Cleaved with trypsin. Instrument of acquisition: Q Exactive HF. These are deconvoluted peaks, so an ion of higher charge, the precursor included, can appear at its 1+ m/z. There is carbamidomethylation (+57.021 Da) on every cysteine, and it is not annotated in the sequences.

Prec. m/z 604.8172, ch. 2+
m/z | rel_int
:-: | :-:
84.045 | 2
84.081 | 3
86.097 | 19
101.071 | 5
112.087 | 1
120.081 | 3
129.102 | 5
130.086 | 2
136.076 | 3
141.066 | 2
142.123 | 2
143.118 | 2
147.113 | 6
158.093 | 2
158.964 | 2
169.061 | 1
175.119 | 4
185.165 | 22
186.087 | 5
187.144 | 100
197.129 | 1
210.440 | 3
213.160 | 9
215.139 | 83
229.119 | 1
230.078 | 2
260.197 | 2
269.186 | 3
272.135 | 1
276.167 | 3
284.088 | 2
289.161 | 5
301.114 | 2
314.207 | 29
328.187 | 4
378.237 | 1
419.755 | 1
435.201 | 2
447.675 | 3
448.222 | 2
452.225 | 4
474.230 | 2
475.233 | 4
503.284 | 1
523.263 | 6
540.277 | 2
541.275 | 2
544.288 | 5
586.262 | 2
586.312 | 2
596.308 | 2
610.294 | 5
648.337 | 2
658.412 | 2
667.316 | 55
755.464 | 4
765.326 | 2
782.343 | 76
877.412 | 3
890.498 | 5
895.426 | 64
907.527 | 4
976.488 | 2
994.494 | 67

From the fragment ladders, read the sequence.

The precursor at m/z 604.8172 with charge 2+ has a neutral mass of 1207.620 Da.

From a start of water plus a proton (19.018), the y ions read from the C-terminal end:
y1 175.119: +156.101 = R
y ion 289.161: +114.042 = perhaps N, or G + G
y ion 452.225: +163.064 = Y
y ion 523.263: +71.038 = A
y ion 610.294: +87.031 = S
y ion 667.316: +57.022 = G
y ion 782.343: +115.027 = D
y ion 895.426: +113.083 = L/I
y ion 994.494: +99.068 = V
Going from the last y ion to the whole peptide (MH+): 214.13 = maybe L/I + T; order not shown

b-ion series, N-terminus onward, starting at 1.007 (a proton):
b2 215.139: +214.132 = maybe L/I + T; order not shown
b3 314.207: +99.068 = V

Putting the steps together: {214.132}VLDGSAY{114.042}R. This is not a full sequence. Leu and Ile weigh the same, so both are written L.

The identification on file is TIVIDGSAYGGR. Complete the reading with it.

214.132 Da is TI, whose residues add up to 214.132.
114.042 Da is GG, whose residues add up to 114.043.
Total: 1207.620 Da calculated, 1207.620 Da from the precursor.

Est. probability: 0.99
Assignments: y1 = 175.119, y3 = 289.161, y4 = 452.225, y5 = 523.263, y6 = 610.294, y7 = 667.316, y8 = 782.343, y9 = 895.426, y9²⁺ = 448.222, y10 = 994.494, b2 = 215.139, b3 = 314.207, y1-NH3 = 158.093, y3-NH3 = 272.135, y4-NH3 = 435.201, y9-H2O = 877.412, y10-H2O = 976.488, b2-H2O = 197.129, a2 = 187.144, precursor-NH3²⁺ = 596.308, IV-CO internal = 185.165, IV internal = 213.160, ID internal = 229.119, VID internal = 328.187, imm L/I = 86.097, imm R-NH3 = 112.087, imm Y = 136.076